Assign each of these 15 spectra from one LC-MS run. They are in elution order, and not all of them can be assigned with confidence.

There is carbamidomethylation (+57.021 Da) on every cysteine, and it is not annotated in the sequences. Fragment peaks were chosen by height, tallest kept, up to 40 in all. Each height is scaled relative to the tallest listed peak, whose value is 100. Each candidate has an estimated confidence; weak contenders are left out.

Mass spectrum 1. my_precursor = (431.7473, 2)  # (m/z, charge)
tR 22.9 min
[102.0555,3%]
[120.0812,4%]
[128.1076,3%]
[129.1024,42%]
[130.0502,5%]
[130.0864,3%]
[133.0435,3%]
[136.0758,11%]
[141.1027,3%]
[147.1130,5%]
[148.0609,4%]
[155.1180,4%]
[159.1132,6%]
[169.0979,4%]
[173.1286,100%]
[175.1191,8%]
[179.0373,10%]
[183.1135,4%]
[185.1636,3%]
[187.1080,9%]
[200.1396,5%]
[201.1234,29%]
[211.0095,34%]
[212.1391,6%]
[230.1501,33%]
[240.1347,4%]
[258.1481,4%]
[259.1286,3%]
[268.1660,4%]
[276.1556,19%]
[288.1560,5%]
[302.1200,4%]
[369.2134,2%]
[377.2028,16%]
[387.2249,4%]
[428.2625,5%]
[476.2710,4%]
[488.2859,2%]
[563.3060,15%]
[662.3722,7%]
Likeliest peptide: SLVSVTKE (confidence 99%)
Calculated mass: 861.4807 Da
Specificity: one end was not made by the enzyme
Stretches of unproven order: S1-L2
Assigned peaks:
102.0555 immonium E
130.0502 y1-H2O
148.0609 y1
159.1132 internal-VS-CO
169.0979 internal-VS-H2O
173.1286 a2
183.1135 b2-H2O
187.1080 internal-VS
201.1234 b2
212.1391 internal-TK-H2O
230.1501 internal-TK
258.1481 y2-H2O
259.1286 y2-NH3
276.1556 y2
288.1560 internal-SVT
369.2134 b4-H2O
377.2028 y3
387.2249 b4
476.2710 y4
563.3060 y5
662.3722 y6

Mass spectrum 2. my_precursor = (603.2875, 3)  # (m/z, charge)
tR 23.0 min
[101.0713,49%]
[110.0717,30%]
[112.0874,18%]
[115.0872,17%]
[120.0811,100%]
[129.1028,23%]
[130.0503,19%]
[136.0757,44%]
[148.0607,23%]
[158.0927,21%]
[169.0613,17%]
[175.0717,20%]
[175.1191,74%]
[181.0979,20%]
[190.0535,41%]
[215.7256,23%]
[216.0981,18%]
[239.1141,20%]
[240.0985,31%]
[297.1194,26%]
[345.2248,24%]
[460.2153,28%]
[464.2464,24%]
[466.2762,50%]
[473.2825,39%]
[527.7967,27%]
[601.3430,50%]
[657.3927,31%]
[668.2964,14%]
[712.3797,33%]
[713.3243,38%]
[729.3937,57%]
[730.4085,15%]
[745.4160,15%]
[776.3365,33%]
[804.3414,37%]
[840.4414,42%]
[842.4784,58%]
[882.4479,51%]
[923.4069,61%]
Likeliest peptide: DSTRPSCFQQQQGLR (confidence 99%)
Calculated mass: 1806.8431 Da
Specificity: one end was not made by the enzyme
Stretches of unproven order: D1-R4, P5-Q9, G13-L14
Assigned peaks:
101.0713 immonium Q
112.0874 immonium R-NH3
120.0811 immonium F
158.0927 y1-NH3
175.0717 a2
175.1191 y1
345.2248 y3
460.2153 b4
473.2825 y4
601.3430 y5
668.2964 b11 2+
712.3797 y6-NH3
729.3937 y6
840.4414 y7-NH3

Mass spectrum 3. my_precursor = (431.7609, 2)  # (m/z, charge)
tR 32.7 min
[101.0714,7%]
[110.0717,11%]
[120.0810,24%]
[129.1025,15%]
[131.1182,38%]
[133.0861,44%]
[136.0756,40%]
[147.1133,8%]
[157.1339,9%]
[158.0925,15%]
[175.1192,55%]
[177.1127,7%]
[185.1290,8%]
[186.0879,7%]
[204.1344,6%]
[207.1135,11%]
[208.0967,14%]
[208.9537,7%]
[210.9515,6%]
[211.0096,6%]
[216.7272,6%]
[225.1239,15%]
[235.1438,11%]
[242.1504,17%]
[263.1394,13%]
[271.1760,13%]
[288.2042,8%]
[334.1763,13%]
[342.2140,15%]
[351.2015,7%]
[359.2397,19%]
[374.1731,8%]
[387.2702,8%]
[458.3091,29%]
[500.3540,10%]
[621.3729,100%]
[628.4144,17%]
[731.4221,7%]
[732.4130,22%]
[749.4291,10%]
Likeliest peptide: LQYVALR (confidence 99%)
Calculated mass: 861.5072 Da
Specificity: one end was not made by the enzyme
Stretches of unproven order: none
Assigned peaks:
101.0714 immonium Q
136.0756 immonium Y
157.1339 internal-AL-CO
158.0925 y1-NH3
175.1192 y1
185.1290 internal-AL
225.1239 b2-NH3
235.1438 internal-YV-CO
242.1504 b2
263.1394 internal-YV
271.1760 y2-NH3
288.2042 y2
334.1763 internal-YVA
342.2140 y3-NH3
359.2397 y3
458.3091 y4
621.3729 y5
749.4291 y6

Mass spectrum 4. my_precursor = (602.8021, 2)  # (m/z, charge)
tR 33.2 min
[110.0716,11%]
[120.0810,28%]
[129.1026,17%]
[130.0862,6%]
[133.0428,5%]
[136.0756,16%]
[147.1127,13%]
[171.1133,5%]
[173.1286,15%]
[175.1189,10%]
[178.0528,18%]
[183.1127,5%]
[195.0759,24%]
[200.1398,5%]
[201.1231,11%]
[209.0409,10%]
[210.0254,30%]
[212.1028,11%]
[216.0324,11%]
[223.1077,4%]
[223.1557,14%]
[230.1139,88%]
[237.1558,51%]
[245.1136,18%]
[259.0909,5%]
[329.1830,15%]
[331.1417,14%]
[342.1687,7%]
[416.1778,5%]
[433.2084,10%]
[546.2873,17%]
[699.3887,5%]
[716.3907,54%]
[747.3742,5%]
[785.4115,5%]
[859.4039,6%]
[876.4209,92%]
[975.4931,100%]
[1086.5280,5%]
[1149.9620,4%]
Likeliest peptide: TQVCGILREE (confidence 99%)
Calculated mass: 1203.5918 Da
Specificity: one end was not made by the enzyme
Stretches of unproven order: T1-Q2, G5-I6, R8-E10
Assigned peaks:
133.0428 immonium C(cam)
171.1133 internal-GI
212.1028 b2-H2O
230.1139 b2
259.0909 y2-H2O
329.1830 b3
331.1417 internal-CGI
416.1778 y3-NH3
433.2084 y3
546.2873 y4
716.3907 y6
859.4039 y7-NH3
876.4209 y7
975.4931 y8
1086.5280 y9-NH3

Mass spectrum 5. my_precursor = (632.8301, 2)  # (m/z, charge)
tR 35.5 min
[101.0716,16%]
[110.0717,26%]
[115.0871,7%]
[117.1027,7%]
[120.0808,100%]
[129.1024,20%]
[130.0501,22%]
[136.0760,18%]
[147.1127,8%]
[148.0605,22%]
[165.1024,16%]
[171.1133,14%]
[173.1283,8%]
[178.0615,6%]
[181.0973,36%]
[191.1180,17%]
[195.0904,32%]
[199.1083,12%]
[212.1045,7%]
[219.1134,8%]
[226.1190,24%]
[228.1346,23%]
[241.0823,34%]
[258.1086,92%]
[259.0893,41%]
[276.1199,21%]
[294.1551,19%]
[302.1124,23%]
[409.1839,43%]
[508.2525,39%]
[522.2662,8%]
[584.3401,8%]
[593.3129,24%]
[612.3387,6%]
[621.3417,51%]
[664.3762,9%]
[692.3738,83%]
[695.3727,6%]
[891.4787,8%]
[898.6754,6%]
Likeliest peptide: GHVDVLAPTVQE (confidence 99%)
Calculated mass: 1263.6459 Da
Specificity: one end was not made by the enzyme
Stretches of unproven order: G1-H2, P8-V10
Assigned peaks:
101.0716 immonium Q
110.0717 immonium H
130.0501 y1-H2O
148.0605 y1
171.1133 internal-PT-CO
181.0973 internal-PT-H2O
195.0904 b2
199.1083 internal-PT
228.1346 internal-VQ
258.1086 y2-H2O
276.1199 y2
294.1551 b3
409.1839 b4
508.2525 b5
621.3417 b6
664.3762 a7
692.3738 b7

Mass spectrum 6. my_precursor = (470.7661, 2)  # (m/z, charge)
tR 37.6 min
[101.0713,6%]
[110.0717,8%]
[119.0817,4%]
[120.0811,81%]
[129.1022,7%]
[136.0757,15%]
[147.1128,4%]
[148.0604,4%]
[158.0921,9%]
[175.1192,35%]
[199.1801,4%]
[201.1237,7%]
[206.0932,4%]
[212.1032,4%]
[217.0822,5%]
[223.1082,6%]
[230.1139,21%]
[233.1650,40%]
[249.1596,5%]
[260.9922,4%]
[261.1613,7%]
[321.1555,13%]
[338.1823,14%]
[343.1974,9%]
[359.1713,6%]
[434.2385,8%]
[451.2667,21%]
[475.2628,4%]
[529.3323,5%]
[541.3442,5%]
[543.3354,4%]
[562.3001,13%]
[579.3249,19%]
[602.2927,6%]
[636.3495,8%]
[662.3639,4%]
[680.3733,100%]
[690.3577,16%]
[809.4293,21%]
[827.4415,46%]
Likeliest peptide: IFTQLYR (confidence 99%)
Calculated mass: 939.5178 Da
Specificity: one end was not made by the enzyme
Stretches of unproven order: none
Assigned peaks:
101.0713 immonium Q
120.0811 immonium F
136.0757 immonium Y
158.0921 y1-NH3
175.1192 y1
212.1032 internal-TQ-H2O
230.1139 internal-TQ
233.1650 a2
261.1613 b2
321.1555 y2-NH3
338.1823 y2
343.1974 internal-TQL
434.2385 y3-NH3
451.2667 y3
562.3001 y4-NH3
579.3249 y4
662.3639 y5-H2O
680.3733 y5
809.4293 y6-H2O
827.4415 y6

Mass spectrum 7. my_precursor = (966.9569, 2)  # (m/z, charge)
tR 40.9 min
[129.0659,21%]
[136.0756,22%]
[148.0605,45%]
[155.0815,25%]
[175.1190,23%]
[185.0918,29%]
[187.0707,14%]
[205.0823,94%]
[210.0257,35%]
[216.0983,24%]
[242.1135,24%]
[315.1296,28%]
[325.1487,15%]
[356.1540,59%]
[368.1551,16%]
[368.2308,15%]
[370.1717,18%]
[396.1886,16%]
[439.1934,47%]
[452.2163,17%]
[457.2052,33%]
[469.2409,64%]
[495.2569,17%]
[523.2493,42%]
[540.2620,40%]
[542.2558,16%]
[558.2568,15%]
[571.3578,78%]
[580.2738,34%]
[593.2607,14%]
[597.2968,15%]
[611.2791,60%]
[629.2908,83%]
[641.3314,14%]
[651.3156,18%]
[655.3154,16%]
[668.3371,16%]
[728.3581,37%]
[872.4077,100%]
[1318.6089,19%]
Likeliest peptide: SGASTATAVTDVPSGNLAGAGE (confidence 60%)
Assigned peaks:
148.0605 y1
187.0707 y2-H2O
205.0823 y2
216.0983 b3
242.1135 internal-PSG
315.1296 y4-H2O
356.1540 internal-PSGN
457.2052 b6-H2O
469.2409 internal-PSGNL
558.2568 b7-H2O
629.2908 b8-H2O
728.3581 b9-H2O
872.4077 y10

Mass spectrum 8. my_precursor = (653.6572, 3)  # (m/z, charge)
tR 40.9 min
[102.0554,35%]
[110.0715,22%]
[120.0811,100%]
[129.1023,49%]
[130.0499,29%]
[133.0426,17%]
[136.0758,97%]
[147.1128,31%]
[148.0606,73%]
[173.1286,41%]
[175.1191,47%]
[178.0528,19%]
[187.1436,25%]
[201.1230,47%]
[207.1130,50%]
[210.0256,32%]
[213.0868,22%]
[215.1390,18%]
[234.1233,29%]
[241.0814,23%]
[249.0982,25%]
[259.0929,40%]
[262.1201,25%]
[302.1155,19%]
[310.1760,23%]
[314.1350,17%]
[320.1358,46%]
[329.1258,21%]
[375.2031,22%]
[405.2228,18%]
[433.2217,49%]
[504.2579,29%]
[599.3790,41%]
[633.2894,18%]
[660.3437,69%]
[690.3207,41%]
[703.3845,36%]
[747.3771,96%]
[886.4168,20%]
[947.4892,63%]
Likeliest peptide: ATPDTPACVVSLSGNQSVR (confidence 60%)
Assigned peaks:
133.0426 immonium C(cam)
175.1191 y1
660.3437 y6
747.3771 y7
947.4892 y9

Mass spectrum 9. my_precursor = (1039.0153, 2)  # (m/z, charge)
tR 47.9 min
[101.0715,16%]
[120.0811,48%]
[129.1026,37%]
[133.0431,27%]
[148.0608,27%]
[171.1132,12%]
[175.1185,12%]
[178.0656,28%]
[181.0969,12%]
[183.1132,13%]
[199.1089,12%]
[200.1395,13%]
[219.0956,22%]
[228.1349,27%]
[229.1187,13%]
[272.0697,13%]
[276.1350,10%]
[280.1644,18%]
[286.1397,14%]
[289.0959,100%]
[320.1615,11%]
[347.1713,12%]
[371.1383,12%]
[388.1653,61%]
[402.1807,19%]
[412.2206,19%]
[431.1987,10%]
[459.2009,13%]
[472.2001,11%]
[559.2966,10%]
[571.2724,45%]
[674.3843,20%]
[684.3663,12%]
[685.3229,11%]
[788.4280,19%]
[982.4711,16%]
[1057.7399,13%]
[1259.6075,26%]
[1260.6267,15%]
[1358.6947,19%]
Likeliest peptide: KTFPTVNPSTGEVICQVAE (confidence 90%)
Calculated mass: 2076.0198 Da
Specificity: one end was not made by the enzyme
Stretches of unproven order: K1-V6, P8-E12, I14-V17
Assigned peaks:
101.0715 immonium Q
120.0811 immonium F
133.0431 immonium C(cam)
148.0608 y1
219.0956 y2
286.1397 internal-PST
388.1653 internal-CQV
402.1807 internal-ICQ
412.2206 internal-PTVN
459.2009 internal-CQVA
472.2001 internal-PSTGE
571.2724 internal-PSTGEV
674.3843 b6
788.4280 b7
1259.6075 b12
1358.6947 b13

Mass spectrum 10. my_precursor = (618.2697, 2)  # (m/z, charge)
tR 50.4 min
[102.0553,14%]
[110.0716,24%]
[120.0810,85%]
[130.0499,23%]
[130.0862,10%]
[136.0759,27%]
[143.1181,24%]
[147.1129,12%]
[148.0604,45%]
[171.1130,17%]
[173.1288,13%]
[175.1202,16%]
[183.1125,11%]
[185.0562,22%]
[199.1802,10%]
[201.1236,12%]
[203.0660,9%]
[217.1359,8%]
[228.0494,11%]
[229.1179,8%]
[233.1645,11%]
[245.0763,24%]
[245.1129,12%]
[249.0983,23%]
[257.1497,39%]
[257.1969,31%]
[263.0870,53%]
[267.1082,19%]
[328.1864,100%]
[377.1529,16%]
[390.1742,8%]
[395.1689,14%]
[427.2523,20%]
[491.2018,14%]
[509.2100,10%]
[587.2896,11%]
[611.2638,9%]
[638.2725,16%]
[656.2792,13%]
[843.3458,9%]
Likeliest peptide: EHQNFFGLDE (confidence 99%)
Calculated mass: 1234.5255 Da
Specificity: one end was not made by the enzyme
Stretches of unproven order: E1-H2, F6-L8
Assigned peaks:
102.0553 a1
110.0716 immonium H
120.0810 immonium F
130.0499 y1-H2O
143.1181 internal-GL-CO
148.0604 y1
171.1130 internal-GL
201.1236 internal-LD-CO
229.1179 internal-LD
245.0763 y2-H2O
249.0983 b2-H2O
263.0870 y2
267.1082 b2
377.1529 b3-H2O
390.1742 internal-QNF
395.1689 b3
491.2018 b4-H2O
509.2100 b4
638.2725 b5-H2O
656.2792 b5
843.3458 b7-NH3

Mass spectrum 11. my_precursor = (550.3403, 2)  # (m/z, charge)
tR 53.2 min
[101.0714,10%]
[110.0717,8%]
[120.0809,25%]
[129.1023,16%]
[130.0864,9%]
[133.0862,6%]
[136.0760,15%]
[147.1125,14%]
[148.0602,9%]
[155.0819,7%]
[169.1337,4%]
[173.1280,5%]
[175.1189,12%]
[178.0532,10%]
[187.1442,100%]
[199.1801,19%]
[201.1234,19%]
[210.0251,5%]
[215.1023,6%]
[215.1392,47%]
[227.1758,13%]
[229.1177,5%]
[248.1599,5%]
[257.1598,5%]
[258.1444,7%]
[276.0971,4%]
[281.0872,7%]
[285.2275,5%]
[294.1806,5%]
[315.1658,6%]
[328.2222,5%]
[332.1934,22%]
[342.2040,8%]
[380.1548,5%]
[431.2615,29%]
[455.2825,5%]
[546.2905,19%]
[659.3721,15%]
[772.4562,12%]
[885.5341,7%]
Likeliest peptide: TLLLIDVGQK (confidence 99%)
Calculated mass: 1098.6649 Da
Specificity: one end was not made by the enzyme
Stretches of unproven order: T1-L2, G8-Q9
Assigned peaks:
101.0714 immonium Q
129.1023 y1-H2O
130.0864 y1-NH3
147.1125 y1
187.1442 a2
199.1801 internal-LL-CO
201.1234 internal-ID-CO
215.1023 internal-DV
215.1392 b2
227.1758 internal-LL
229.1177 internal-ID
257.1598 y2-H2O
258.1444 y2-NH3
315.1658 y3-NH3
328.2222 b3
332.1934 y3
342.2040 internal-LID
431.2615 y4
546.2905 y5
659.3721 y6
772.4562 y7
885.5341 y8

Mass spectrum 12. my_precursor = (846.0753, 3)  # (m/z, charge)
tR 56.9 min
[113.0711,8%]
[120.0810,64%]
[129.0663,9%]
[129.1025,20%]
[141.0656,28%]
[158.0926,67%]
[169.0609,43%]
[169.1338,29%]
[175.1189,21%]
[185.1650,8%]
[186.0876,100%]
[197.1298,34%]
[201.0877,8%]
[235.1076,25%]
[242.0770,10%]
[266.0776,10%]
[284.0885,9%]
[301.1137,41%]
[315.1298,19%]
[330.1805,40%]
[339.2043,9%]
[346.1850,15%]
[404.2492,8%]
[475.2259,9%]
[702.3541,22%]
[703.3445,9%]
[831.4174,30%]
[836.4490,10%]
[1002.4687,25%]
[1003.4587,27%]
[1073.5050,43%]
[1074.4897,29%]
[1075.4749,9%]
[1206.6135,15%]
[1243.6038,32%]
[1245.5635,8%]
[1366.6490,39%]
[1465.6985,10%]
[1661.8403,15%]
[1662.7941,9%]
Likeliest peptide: NADFGGAELPVVCGNAQGFLDKEK (confidence 90%)
Calculated mass: 2535.2064 Da
Specificity: one end was not made by the enzyme
Stretches of unproven order: N1-A2, F4-L9, P10-V11, G14-Q17, G18-D21, K22-K24
Assigned peaks:
120.0810 immonium F
129.0663 internal-GA
129.1025 y1-H2O
158.0926 a2
169.0609 b2-NH3
169.1338 internal-PV-CO
186.0876 b2
197.1298 internal-PV
201.0877 internal-AE
284.0885 b3-NH3
301.1137 b3
315.1298 internal-GGAE
404.2492 y3
831.4174 y15 2+
836.4490 y7
1206.6135 y11
1366.6490 y12
1465.6985 y13
1661.8403 y15

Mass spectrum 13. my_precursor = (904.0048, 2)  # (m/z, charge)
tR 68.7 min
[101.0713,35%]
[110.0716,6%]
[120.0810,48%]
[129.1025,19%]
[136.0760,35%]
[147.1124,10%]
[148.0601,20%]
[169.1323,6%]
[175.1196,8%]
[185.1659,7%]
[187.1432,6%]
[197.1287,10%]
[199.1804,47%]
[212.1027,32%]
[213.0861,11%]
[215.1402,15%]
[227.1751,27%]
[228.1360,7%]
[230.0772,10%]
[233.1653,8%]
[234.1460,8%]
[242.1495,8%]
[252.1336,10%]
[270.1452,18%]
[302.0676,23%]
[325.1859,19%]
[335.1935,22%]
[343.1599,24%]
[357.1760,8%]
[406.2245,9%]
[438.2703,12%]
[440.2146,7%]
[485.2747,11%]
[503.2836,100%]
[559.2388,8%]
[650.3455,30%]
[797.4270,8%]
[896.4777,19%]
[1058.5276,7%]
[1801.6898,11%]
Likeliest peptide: LIQTIDNIVFFPATSK (confidence 99%)
Calculated mass: 1805.9927 Da
Specificity: one end was not made by the enzyme
Stretches of unproven order: Q3-I8
Assigned peaks:
101.0713 immonium Q
120.0810 immonium F
129.1025 y1-H2O
147.1124 y1
187.1432 internal-TI-CO
197.1287 internal-TI-H2O
199.1804 a2
215.1402 internal-TI
227.1751 b2
228.1360 internal-NI
230.0772 internal-DN
234.1460 y2
242.1495 internal-IQ
252.1336 internal-PAT-H2O
270.1452 internal-PAT
335.1935 y3
343.1599 internal-IDN
357.1760 internal-PATS
406.2245 y4
438.2703 b4-H2O
485.2747 y5-H2O
503.2836 y5
650.3455 y6
797.4270 y7
896.4777 y8

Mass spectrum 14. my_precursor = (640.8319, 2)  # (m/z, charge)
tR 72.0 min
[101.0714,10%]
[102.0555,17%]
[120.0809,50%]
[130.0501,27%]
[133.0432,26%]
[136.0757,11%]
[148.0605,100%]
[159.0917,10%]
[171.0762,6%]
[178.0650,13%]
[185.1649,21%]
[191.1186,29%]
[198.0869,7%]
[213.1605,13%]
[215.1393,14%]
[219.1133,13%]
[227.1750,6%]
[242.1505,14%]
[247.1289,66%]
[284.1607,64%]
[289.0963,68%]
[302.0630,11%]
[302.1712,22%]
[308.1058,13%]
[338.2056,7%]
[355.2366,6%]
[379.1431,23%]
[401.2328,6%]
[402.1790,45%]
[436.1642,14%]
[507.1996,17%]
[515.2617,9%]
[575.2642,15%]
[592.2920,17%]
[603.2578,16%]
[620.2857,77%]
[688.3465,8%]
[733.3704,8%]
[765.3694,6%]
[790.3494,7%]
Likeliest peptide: AFCQLISTLVE (confidence 99%)
Calculated mass: 1279.6482 Da
Specificity: one end was not made by the enzyme
Stretches of unproven order: A1-F2, S7-L9
Assigned peaks:
101.0714 immonium Q
102.0555 immonium E
120.0809 immonium F
130.0501 y1-H2O
133.0432 immonium C(cam)
148.0605 y1
185.1649 internal-LV-CO
191.1186 a2
213.1605 internal-LV
215.1393 internal-TL
219.1133 b2
227.1750 internal-LI
242.1505 internal-QL
247.1289 y2
284.1607 internal-IST-H2O
289.0963 internal-CQ
302.1712 internal-IST
308.1058 internal-FC
355.2366 internal-QLI
379.1431 b3
402.1790 internal-CQL
436.1642 internal-FCQ
507.1996 b4
515.2617 internal-CQLI
592.2920 a5
603.2578 b5-NH3
620.2857 b5
733.3704 b6

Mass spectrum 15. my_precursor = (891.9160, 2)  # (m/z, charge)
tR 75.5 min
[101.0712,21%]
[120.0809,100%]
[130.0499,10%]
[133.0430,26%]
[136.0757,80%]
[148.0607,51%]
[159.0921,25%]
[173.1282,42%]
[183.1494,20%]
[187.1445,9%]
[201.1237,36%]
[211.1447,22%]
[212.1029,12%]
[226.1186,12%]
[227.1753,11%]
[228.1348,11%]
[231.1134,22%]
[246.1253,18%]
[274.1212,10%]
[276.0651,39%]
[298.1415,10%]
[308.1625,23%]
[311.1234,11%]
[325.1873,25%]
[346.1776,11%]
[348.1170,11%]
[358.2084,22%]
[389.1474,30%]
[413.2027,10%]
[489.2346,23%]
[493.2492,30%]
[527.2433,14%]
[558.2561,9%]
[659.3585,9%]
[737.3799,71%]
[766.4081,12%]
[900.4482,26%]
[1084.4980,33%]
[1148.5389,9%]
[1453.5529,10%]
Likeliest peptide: NPLSDPLYDCIFTVE (confidence 90%)
Calculated mass: 1781.8182 Da
Specificity: one end was not made by the enzyme
Stretches of unproven order: N1-P2, S4-D5, P6-L7, D9-V14
Assigned peaks:
120.0809 immonium F
130.0499 y1-H2O
133.0430 immonium C(cam)
136.0757 immonium Y
148.0607 y1
173.1282 internal-LS-CO
183.1494 internal-PL-CO
201.1237 internal-LS
211.1447 internal-PL
212.1029 b2
246.1253 internal-CI-CO
274.1212 internal-CI
276.0651 internal-DC
308.1625 b3-NH3
325.1873 b3
389.1474 internal-DCI
413.2027 internal-PLSD
489.2346 internal-DPLY
527.2433 b5
737.3799 b7
900.4482 b8

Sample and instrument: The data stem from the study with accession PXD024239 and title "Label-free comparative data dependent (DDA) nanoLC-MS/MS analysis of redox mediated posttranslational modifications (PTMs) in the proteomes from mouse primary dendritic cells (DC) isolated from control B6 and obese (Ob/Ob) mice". Sample source (organism): Mus musculus. The proteins were cleaved with trypsin. Acquisition instrument: Q Exactive HF.